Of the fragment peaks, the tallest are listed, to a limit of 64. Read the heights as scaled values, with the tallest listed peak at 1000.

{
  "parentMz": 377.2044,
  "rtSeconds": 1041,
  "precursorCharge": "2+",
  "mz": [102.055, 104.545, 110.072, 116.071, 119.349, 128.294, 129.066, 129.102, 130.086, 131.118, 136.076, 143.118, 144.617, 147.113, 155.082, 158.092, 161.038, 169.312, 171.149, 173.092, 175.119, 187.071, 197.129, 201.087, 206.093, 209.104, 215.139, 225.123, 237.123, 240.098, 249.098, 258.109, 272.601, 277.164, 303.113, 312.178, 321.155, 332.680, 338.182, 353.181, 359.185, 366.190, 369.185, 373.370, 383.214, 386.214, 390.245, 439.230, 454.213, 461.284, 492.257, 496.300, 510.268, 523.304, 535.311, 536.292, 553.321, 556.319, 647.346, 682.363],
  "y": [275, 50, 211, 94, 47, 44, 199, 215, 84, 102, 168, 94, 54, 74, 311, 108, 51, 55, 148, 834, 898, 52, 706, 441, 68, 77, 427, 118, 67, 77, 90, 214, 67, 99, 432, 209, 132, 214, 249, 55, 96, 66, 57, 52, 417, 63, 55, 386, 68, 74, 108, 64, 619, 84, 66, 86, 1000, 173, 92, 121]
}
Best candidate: AEGLAHR
Assignment confidence: almost certain
Runners-up: none
Modified residues: none
Precursor error: +1.7 ppm
Explained intensity: 47%
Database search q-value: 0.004
Measured neutral mass: 752.394 Da
Fragment matches:
- y5, 553.321
- y1, 175.119
- a2, 173.092
- b2, 201.087
- y3, 383.214
- imm. E, 102.055
- b3, 258.109
- y6-H2O++, 332.680
- imm. H, 110.072
- y2, 312.178
- y6, 682.363
- y1-NH3, 158.092
- y5++, 277.164
- y5-NH3, 536.292
- b3-H2O, 240.098
- int AH, 209.104
- y3-NH3, 366.190
- y4, 496.300
- b4-H2O, 353.181
- int EG, 187.071

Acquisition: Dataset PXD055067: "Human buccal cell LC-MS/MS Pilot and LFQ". The material is from Homo sapiens. Conditions of this sample: material: buccal epithelial cells; clinical group: schizophrenia. Protease for the digest: trypsin. Spectra were acquired by HCD fragmentation; the instrument was Q Exactive HF-X.